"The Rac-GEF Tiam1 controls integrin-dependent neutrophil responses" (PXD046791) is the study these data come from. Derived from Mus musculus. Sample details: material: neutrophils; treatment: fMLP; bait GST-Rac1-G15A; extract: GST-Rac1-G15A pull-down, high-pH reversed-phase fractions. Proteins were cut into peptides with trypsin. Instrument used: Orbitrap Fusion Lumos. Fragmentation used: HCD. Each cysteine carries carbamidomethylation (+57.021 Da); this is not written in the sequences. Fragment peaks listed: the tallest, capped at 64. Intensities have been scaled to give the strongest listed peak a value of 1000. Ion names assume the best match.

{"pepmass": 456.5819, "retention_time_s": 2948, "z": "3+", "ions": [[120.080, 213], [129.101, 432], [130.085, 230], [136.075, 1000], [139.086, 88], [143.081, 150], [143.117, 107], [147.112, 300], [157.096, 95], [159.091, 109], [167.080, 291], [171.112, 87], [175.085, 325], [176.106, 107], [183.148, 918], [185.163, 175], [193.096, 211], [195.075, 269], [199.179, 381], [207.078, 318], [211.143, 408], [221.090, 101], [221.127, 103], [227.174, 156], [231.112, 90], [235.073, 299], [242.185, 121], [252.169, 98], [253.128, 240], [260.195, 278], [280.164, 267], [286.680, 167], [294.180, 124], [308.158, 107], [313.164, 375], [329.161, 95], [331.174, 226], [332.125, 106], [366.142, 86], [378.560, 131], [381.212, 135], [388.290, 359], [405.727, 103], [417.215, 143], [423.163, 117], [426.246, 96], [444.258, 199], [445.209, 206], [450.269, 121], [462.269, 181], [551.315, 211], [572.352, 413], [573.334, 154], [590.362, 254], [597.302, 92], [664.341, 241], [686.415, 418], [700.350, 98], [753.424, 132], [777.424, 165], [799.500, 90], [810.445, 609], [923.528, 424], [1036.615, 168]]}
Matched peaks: 129.101 [y1-H2O]; 130.085 [y1-NH3]; 136.075 [imm Y]; 147.112 [y1]; 159.091 [imm W]; 207.078 [a2]; 235.073 [b2]; 242.185 [y2-H2O]; 260.195 [y2]; 332.125 [b3]; 378.560 [y9+++]; 381.212 [b4-CH4SO]; 388.290 [y3]; 405.727 [y6++]; 417.215 [a4]; 423.163 [internal GYW(+15.99)]; 444.258 [internal W(+15.99)KI]; 445.209 [b4]; 462.269 [y7++]; 551.315 [b6-CH4SO]; 572.352 [y4-H2O]; 573.334 [y4-NH3]; 590.362 [y4]; 597.302 [b6-H2O]; 753.424 [y5]; 810.445 [y6]; 923.528 [y7]; 1036.615 [y8]
Rank 1: M(+15.99)SPILGYW(+15.99)KIK
Estimated confidence: 90%
Lower-ranked matches: n/a
Modified residues: oxidation on M1 and oxidation on W8; Formula: C65H102N14O16S; Calculated mass: 1366.7319 Da; Share of listed intensity explained: 50%; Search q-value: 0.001; From protein: Glutathione S-transferase class-mu 26 kDa isozyme (P08515); Protein's organism: Schistosoma japonicum; Measured neutral mass: 1366.724 Da